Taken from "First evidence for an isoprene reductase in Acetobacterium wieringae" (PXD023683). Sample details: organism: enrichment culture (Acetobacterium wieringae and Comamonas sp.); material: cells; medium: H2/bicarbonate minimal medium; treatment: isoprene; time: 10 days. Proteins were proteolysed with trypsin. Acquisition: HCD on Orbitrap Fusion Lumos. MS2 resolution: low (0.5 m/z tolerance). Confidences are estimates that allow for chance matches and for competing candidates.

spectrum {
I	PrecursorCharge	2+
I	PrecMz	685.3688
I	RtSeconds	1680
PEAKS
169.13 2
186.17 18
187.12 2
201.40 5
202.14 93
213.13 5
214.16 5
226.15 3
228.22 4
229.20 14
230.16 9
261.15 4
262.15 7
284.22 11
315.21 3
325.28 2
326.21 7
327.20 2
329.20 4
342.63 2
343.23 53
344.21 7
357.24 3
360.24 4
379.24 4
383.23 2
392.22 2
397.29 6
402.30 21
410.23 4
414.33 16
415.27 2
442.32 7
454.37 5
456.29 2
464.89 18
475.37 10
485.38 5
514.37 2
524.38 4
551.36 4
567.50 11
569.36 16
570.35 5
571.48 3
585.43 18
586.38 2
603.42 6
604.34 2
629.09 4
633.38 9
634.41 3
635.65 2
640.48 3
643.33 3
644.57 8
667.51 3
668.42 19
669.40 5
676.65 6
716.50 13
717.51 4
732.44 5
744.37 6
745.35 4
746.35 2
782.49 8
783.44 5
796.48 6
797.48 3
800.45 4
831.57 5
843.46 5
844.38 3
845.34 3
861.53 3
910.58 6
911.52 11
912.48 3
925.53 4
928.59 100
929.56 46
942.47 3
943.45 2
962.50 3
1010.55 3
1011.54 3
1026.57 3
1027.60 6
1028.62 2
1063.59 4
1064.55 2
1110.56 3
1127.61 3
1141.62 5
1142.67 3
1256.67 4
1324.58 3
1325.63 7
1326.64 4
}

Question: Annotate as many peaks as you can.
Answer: 229.20 [b2], 261.15 [y2], 315.21 [a3], 325.28 [b3-H2O], 326.21 [b3-NH3], 343.23 [b3], 360.24 [y3], 414.33 [a4], 442.32 [b4], 464.89 [y8(2+)], 475.37 [y4], 585.43 [y5-H2O], 603.42 [y5], 604.34 [y5 M+1], 716.50 [y6], 717.51 [y6 M+1], 831.57 [y7], 910.58 [y8-H2O], 911.52 [y8-NH3], 912.48 [y8-NH3 M+1], 928.59 [y8], 929.56 [y8 M+1], 1010.55 [b9], 1027.60 [y9], 1028.62 [y9 M+1], 1141.62 [y10], 1142.67 [y10 M+1], 1256.67 [y11]

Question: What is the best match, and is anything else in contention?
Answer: IDNVPDIKDVNK, probability 99%

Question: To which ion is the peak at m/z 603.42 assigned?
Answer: The peak at m/z 603.42 belongs to y5, i.e. the last 5 residues (KDVNK), charge 1+.

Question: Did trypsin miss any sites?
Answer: The number of missed sites is 1: after K8.

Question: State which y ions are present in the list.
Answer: y2, y3, y4, y5, y6, y7, y8, y9, y10 and y11.